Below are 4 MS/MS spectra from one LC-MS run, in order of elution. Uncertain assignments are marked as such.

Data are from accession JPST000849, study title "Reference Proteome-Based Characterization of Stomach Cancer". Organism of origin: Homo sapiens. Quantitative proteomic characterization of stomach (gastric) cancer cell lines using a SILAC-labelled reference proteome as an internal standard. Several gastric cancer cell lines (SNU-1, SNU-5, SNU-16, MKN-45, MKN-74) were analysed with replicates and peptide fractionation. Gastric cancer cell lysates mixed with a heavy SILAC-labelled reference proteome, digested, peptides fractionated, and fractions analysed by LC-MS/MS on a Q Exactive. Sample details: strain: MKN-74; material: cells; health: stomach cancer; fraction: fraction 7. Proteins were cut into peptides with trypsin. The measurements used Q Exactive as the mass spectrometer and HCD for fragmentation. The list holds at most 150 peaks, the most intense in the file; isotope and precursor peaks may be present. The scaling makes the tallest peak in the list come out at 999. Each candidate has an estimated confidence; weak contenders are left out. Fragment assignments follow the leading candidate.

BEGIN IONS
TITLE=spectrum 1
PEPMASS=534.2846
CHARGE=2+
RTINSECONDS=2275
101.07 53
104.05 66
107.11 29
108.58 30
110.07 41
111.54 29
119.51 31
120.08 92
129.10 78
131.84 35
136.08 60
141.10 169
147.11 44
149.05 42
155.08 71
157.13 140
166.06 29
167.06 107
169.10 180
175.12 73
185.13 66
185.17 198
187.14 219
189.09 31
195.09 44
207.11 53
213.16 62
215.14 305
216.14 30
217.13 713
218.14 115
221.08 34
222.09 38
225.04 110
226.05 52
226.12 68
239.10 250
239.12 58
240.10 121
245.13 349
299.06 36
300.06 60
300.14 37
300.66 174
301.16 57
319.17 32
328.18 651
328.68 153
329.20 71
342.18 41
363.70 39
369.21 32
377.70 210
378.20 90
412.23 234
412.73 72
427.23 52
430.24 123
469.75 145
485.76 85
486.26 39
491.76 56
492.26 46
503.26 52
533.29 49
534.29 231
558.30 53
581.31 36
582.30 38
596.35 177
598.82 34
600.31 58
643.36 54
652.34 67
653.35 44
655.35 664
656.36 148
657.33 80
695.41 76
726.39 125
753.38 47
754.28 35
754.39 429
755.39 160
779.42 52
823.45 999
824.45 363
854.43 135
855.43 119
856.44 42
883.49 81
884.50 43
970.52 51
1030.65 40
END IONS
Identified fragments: 101.07 Q immonium, 120.08 F immonium, 141.10 int. PA-28, 155.08 int. PG, 169.10 int. PA, 175.12 y1, 217.13 a2, 218.14 a2+i, 226.12 int. PQ, 245.13 b2, 319.17 y6-18(2+), 328.18 y6(2+), 328.68 y6(2+)+i, 329.20 y3, 342.18 b3, 363.70 y7(2+), 412.23 y8(2+), 412.73 y8(2+)+i, 430.24 y4, 485.76 y9(2+), 486.26 y9(2+)+i, 534.29 p(2+), 558.30 y5, 655.35 y6, 656.36 y6+i, 726.39 y7, 823.45 y8, 824.45 y8+i, 970.52 y9
Peptide matches:
- PFPAPQTPGR | confident, 99%
Formula: C49H74N14O13
Explained intensity: 53%
Bond coverage: 8 of 9

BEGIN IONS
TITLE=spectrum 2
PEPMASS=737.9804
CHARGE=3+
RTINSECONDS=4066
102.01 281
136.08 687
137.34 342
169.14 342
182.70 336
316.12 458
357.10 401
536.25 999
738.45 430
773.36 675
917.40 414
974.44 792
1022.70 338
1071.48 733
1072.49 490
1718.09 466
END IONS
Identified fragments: 136.08 Y immonium, 536.25 y13(2+), 773.36 y9, 974.44 y12, 1071.48 y13, 1072.49 y13+i
Peptide matches:
- NM[Oxidation]GGPYGGGNYGPGGSGGSGGYGGR[Label:13C(6)] | tentative, 60%
- something else | tentative, 40%

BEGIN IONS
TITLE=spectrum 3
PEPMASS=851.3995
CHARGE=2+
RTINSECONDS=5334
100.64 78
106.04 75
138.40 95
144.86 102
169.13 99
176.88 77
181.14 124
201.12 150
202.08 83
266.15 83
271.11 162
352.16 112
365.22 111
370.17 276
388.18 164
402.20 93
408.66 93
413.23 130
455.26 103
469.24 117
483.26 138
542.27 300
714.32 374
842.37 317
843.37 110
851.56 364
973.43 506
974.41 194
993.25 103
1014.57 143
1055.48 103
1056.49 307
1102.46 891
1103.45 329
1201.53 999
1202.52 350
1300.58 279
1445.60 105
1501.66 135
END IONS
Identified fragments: 181.14 y1, 201.12 b2, 202.08 int. SGG, 402.20 b5, 413.23 y3, 483.26 b6-18, 542.27 y4, 714.32 y6, 842.37 y7, 843.37 y7+i, 973.43 y8, 1102.46 y9, 1201.53 y10, 1300.58 y11, 1501.66 y14
Peptide matches:
- ISGGSVVEMQGDEMTR[Label:13C(6)] | confident, 99%
Formula: C61[13C]6H114N20O27S2
Explained intensity: 55%
Bond coverage: 10 of 15

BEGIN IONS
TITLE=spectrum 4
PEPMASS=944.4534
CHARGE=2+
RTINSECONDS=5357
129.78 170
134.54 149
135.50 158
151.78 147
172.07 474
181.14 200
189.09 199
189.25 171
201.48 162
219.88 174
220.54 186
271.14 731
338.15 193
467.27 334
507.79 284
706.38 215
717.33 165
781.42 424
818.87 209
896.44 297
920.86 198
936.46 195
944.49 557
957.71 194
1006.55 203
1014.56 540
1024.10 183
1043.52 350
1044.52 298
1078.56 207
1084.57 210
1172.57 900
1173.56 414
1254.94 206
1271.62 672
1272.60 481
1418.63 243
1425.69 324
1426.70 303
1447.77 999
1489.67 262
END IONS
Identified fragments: 172.07 b2, 181.14 y1, 271.14 b3, 467.27 y4, 781.42 y7, 896.44 y8, 1043.52 y9, 1044.52 y9+i, 1172.57 y10, 1271.62 y11
Peptide matches:
- NGVQAM[Oxidation]VEFDSVQSAQR[Label:13C(6)] | confident, 99%
Formula: C71[13C]6H124N24O29S
Explained intensity: 36%
Bond coverage: 9 of 16